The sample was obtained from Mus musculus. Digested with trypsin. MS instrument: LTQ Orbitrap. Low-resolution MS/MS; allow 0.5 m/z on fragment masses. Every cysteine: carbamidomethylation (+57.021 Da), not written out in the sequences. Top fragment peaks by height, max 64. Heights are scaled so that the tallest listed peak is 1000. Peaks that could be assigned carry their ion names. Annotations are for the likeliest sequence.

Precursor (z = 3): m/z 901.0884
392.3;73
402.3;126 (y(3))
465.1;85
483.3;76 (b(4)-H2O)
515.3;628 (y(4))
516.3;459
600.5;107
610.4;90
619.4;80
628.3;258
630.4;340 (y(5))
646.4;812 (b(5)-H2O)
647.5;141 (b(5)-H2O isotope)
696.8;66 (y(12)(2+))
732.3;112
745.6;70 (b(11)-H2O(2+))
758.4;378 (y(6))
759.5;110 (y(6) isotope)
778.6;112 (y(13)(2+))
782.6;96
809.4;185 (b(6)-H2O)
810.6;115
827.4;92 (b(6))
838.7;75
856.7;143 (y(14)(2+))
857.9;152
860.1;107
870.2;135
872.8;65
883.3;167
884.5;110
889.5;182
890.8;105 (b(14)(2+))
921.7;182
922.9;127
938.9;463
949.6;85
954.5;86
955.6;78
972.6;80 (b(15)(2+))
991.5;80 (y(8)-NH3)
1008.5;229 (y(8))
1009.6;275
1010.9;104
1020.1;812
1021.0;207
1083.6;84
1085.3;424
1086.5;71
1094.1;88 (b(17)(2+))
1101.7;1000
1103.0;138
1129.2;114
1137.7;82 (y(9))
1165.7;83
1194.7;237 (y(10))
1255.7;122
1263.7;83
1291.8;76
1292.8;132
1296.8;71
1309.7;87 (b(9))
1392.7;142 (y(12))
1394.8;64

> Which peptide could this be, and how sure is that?
EQDKYYYRYPTGESYQDLVQR, very strong, 99%

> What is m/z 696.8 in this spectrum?
Ion y(12)(2+) is the peak at m/z 696.8: the last 12 residues (PTGESYQDLVQR), charge 2+.